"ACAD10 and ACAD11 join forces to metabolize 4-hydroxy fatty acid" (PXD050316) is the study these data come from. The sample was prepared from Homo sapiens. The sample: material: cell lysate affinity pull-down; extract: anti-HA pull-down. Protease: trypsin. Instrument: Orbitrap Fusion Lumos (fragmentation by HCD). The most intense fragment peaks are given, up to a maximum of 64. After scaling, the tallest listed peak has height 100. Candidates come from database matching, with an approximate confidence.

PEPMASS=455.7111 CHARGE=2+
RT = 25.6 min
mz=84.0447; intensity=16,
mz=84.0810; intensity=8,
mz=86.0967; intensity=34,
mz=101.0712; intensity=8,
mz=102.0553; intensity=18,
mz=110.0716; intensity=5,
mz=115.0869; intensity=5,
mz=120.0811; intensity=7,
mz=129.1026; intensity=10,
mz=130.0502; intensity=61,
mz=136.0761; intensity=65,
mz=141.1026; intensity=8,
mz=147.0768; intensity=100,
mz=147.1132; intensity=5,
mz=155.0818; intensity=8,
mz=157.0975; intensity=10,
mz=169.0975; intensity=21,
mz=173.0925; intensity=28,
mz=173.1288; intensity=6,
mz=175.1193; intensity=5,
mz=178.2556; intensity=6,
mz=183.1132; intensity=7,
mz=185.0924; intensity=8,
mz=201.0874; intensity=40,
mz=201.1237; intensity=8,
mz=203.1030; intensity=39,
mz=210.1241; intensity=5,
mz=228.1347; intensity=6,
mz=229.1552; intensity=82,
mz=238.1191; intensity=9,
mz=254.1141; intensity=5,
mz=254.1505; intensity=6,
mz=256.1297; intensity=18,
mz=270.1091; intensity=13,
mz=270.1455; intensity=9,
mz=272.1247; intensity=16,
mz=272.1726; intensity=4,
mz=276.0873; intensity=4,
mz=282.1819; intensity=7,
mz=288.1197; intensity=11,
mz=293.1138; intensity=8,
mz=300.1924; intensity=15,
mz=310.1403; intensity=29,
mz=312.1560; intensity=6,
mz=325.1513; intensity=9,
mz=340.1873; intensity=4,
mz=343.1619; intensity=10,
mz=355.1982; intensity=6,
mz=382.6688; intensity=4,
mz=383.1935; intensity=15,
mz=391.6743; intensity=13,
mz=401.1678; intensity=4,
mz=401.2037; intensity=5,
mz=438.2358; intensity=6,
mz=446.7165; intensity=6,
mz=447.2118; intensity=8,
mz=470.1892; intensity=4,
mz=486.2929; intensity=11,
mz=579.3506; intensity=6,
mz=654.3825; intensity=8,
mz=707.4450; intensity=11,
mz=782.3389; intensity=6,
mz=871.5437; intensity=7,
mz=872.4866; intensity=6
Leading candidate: AEAESLYQ
Conf.: very strong, 98%
Modified residues: none | Monoisotopic mass: 909.4080 Da | Precursor error: -0.4 ppm | Share of listed intensity explained: 52% | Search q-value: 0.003
Peak labels: 147.0768: y1, 310.1403: y2, 201.0874: b2, 272.1247: b3, 401.1678: b4, 130.0502: y1-NH3, 293.1138: y2-NH3, 254.1141: b3-H2O, 470.1892: b5-H2O, 173.0925: a2, 173.1288: SL-CO internal, 183.1132: SL-H2O internal, 201.1237: SL internal, 270.1091: AES-H2O internal, 288.1197: AES internal, 401.2037: AESL internal, 84.0447: imm(E-H2O), 86.0967: imm(L/I), 101.0712: imm(Q), 102.0553: imm(E), 136.0761: imm(Y)